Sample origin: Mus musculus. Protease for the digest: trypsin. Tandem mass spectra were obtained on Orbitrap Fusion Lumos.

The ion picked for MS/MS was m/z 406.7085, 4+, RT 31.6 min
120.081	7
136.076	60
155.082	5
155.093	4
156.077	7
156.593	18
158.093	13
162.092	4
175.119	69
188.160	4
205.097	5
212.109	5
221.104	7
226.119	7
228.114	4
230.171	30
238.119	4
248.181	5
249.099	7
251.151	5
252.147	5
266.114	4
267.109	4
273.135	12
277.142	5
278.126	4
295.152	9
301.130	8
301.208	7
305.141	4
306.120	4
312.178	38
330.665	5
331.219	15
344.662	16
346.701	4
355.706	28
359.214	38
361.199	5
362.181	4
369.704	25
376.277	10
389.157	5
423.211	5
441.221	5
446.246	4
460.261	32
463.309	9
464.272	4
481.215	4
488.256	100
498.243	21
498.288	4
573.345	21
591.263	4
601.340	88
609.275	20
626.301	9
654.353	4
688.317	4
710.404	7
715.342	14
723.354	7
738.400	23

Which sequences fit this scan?
#1 [TMT6plex]-EELHYPQGEHR	99%

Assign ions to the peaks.
175.119: y1
312.178: y2
156.593: y2++
441.221: y3
498.243: y4
626.301: y5
723.354: y6
362.181: y6++
359.214: b1
488.256: b2
601.340: b3
738.400: b4
369.704: b4++
158.093: y1-NH3
295.152: y2-NH3
423.211: y3-H2O
212.109: y3-H2O++
481.215: y4-NH3
609.275: y5-NH3
305.141: y5-NH3++
331.219: a1
460.261: a2
573.345: a3
710.404: a4
226.119: PQ internal
249.099: EH-H2O internal
251.151: LH internal
267.109: EH internal
273.135: HY-CO internal
301.130: HY internal
136.076: imm. Y
230.171: intact tag

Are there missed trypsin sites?
The peptide contains none.

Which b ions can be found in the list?
b1, b2, b3 and b4.

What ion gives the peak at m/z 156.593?
The ion at m/z 156.593 is y2++, corresponding to the last 2 residues (HR), charge 2+.